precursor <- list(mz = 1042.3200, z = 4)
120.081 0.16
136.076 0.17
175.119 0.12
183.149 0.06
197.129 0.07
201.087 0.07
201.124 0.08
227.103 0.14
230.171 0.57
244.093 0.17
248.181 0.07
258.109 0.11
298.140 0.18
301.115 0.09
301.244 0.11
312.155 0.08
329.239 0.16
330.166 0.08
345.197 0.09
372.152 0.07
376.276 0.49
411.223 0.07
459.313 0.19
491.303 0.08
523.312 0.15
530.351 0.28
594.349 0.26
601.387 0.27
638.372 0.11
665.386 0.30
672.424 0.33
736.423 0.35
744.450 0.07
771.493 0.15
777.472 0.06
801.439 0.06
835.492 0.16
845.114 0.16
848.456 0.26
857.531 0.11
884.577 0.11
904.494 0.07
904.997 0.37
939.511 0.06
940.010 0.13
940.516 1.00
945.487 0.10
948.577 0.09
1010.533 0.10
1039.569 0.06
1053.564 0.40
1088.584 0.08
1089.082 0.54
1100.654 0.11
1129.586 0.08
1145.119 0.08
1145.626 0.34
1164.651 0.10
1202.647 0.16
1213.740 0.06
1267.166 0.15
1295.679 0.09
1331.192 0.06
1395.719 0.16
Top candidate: (tmt)-VWVSGNQEPLRAEIAPEALNEGAEVLSELVAAAM(ox)K(tmt) (0.90)
Mods: a TMT 6/10/11-plex tag on the N-terminus, oxidation on M34 and a TMT 6/10/11-plex tag on K35
Elemental formula: C178[13C]8H303N45[15N]2O58S
Theoretical neutral mass: 4165.2135 Da
Precursor mass error: +9.0 ppm
Intensity explained: 81%
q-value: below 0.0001
From protein: Nucleoid-associated protein Synpcc7942_0464 (Synpcc7942_0464, Q8GMT0)
Position in protein: 53-87
Protein's organism: Synechococcus elongatus
Measured neutral mass: 4165.251 Da
Marked peaks:
120.081 0.16 n/a
136.076 0.17 n/a
175.119 0.12 n/a
183.149 0.06 n/a
197.129 0.07 n/a
201.087 0.07 internal AE
201.124 0.08 internal LS
227.103 0.14 internal EP
230.171 0.57 whole tag
244.093 0.17 internal NE
248.181 0.07 n/a
258.109 0.11 internal QE
298.140 0.18 internal APE
301.115 0.09 internal NEG
301.244 0.11 a1+
312.155 0.08 internal LSE-H2O
329.239 0.16 b1+
330.166 0.08 internal LSE
345.197 0.09 n/a
372.152 0.07 internal NQE
376.276 0.49 y1+
411.223 0.07 internal EIAP
459.313 0.19 y2-CH4SO+
491.303 0.08 n/a
523.312 0.15 y2+
530.351 0.28 y3-CH4SO+
594.349 0.26 y3+
601.387 0.27 y4-CH4SO+
638.372 0.11 n/a
665.386 0.30 y4+
672.424 0.33 y5-CH4SO+
736.423 0.35 y5+
744.450 0.07 n/a
771.493 0.15 y6-CH4SO+
777.472 0.06 n/a
801.439 0.06 n/a
835.492 0.16 y6+
845.114 0.16 n/a
848.456 0.26 b13++
857.531 0.11 n/a
884.577 0.11 y7-CH4SO+
904.494 0.07 n/a
904.997 0.37 b14++
939.511 0.06 n/a
940.010 0.13 n/a
940.516 1.00 b15++
945.487 0.10 n/a
948.577 0.09 y7+
1010.533 0.10 n/a
1039.569 0.06 n/a
1053.564 0.40 b17++
1088.584 0.08 n/a
1089.082 0.54 b18++
1100.654 0.11 y9-CH4SO+
1129.586 0.08 b8+
1145.119 0.08 n/a
1145.626 0.34 b19++
1164.651 0.10 y9+
1202.647 0.16 b20++
1213.740 0.06 y10-CH4SO+
1267.166 0.15 b21++
1295.679 0.09 b22++
1331.192 0.06 b23++
1395.719 0.16 b24++

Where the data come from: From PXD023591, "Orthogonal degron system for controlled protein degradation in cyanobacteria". Sampled organism(s): Synechococcus elongatus PCC 7942 = FACHB-805. The sample: strain: PCC 7942; method: TMT labelling, nanoLC-MS/MS Q Exactive HF-X, HCD DDA; mixed conditions: uninduced, 2 h induced, 4 h induced degron system (3 replicates each). The protease used was trypsin.